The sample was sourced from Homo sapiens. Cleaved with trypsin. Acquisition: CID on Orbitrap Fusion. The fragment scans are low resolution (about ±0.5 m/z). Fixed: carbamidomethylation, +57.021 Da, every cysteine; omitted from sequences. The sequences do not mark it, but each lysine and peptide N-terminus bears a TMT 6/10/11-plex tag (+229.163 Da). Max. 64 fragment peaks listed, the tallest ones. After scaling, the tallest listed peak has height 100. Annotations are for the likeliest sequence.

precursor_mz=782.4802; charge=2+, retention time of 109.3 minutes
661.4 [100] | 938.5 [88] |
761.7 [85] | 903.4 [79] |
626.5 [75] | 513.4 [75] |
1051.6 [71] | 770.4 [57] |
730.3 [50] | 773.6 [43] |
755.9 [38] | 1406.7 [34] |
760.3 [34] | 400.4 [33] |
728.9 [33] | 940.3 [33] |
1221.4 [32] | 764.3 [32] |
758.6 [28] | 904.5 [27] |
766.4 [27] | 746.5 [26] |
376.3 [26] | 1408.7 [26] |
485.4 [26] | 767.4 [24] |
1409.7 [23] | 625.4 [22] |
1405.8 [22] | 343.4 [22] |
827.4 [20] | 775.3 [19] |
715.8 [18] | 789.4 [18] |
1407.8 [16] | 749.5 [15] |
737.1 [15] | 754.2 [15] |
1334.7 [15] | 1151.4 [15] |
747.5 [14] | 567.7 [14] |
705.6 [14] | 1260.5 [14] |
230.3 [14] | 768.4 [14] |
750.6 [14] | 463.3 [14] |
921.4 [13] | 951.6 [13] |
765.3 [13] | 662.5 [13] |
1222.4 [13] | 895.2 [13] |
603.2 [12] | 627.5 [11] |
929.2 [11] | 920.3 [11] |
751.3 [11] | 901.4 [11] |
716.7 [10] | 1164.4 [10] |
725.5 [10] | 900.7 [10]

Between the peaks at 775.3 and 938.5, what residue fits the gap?
The observed gap, 163.2, agrees with the residue mass of tyrosine (Y), 163.1.

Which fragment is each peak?
376.3 y1 +K | 463.3 y2 +S | 661.4 y4 +PT | 775.3 y5 +N | 938.5 y6 +Y | 1051.6 y7 +I | 343.4 b1 +L | 400.4 b2 +G | 513.4 b3 +I | 626.5 b4 +I | 789.4 b5 +Y | 921.4 y6-NH3 | 485.4 a3 | 773.6 prec-H2O++ | 627.5 b4 isotope | 662.5 y4 isotope

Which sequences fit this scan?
{"LGIIYNPTSK": "very strong"}

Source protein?
UDP-glucose:glycoprotein glucosyltransferase 2 (UGGT2, Q9NYU1), residues 773 to 782.